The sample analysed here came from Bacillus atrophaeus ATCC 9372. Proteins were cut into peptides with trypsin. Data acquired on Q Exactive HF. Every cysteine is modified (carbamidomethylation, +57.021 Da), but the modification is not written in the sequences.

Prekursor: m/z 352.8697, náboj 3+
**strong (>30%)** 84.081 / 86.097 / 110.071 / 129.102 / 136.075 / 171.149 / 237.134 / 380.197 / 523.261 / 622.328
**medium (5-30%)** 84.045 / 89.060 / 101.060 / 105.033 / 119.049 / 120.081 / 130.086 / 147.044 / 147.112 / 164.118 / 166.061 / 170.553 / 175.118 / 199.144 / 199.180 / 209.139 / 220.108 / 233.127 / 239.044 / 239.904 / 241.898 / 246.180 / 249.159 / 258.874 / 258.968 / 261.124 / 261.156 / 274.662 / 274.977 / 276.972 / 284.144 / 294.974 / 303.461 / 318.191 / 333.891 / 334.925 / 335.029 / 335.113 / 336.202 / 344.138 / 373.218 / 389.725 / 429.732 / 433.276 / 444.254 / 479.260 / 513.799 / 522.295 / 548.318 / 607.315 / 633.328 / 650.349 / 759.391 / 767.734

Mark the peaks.
y1 +R 175.118, y4 +SNF 523.261, y5 +V 622.328, y6 +H 759.391, y6^2 380.197, y7^2 +V 429.732, y8^2 +V 479.260, b2 +VV 199.144, a2 171.149, int. VVH 336.202, imm(H) 110.071, imm(F) 120.081

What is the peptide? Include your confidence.
VVVHVSNFR (high, 99%)

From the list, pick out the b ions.
b2.